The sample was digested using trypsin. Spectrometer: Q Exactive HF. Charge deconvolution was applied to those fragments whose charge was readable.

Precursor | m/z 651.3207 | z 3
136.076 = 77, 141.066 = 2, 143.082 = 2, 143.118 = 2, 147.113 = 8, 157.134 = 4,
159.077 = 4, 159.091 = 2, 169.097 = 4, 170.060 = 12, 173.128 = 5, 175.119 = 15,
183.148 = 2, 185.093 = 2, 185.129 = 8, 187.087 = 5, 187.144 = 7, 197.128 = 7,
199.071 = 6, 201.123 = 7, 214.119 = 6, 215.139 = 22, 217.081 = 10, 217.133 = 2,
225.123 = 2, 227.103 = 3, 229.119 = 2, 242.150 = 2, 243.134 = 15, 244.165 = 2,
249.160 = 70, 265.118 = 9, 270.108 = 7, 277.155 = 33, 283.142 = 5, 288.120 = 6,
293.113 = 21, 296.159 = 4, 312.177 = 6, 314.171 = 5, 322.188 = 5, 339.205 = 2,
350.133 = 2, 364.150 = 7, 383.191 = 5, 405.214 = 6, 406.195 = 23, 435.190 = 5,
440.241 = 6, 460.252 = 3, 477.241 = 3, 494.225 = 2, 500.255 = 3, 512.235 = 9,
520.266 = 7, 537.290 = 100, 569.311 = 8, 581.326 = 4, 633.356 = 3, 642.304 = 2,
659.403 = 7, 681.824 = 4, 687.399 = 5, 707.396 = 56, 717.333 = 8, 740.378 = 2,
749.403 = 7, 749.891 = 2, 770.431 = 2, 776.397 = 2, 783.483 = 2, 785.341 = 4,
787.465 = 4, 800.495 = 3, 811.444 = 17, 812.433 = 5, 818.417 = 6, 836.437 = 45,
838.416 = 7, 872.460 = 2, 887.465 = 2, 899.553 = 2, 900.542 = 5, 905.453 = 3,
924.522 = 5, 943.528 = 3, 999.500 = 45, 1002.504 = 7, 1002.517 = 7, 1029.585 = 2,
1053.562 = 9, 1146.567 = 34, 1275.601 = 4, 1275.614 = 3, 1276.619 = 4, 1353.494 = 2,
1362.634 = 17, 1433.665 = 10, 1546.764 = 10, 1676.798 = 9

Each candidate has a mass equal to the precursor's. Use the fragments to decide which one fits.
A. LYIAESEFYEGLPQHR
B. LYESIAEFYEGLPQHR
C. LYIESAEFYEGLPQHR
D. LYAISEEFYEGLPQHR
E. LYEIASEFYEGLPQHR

Best fit: E
Totals of matched b and y ions: 14 for A, 14 for B, 14 for C, 12 for D and 18 for E.

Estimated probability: 0.99
Matched peaks: 175.119 -> y1+ | 312.177 -> y2+ | 440.241 -> y3+ | 537.290 -> y4+ | 707.396 -> y6+ | 836.437 -> y7+ | 999.500 -> y8+ | 500.255 -> y8++ | 1146.567 -> y9+ | 1275.614 -> y10+ | 1362.634 -> y11+ | 681.824 -> y11++ | 1433.665 -> y12+ | 717.333 -> y12++ | 1546.764 -> y13+ | 838.416 -> y14++ | 277.155 -> b2+ | 406.195 -> b3+ | 520.266 -> y4-NH3+ | 633.356 -> y5-NH3+ | 818.417 -> y7-H2O+ | 249.160 -> a2+ | 141.066 -> int AS-H2O | 157.134 -> int IA-CO | 159.077 -> int AS | 185.129 -> int IA | 199.071 -> int SE-H2O | 215.139 -> int EI-CO | 217.081 -> int SE | 225.123 -> int EI-H2O | 243.134 -> int EI | 265.118 -> int YE-CO | 270.108 -> int ASE-H2O | 288.120 -> int ASE | 293.113 -> int YE | 296.159 -> int EIA-H2O | 314.171 -> int EIA | 339.205 -> int LPQ | 350.133 -> int YEG | 364.150 -> int SEF | 435.190 -> int ASEF | 136.076 -> Y immonium | 1276.619 -> y10+ isotope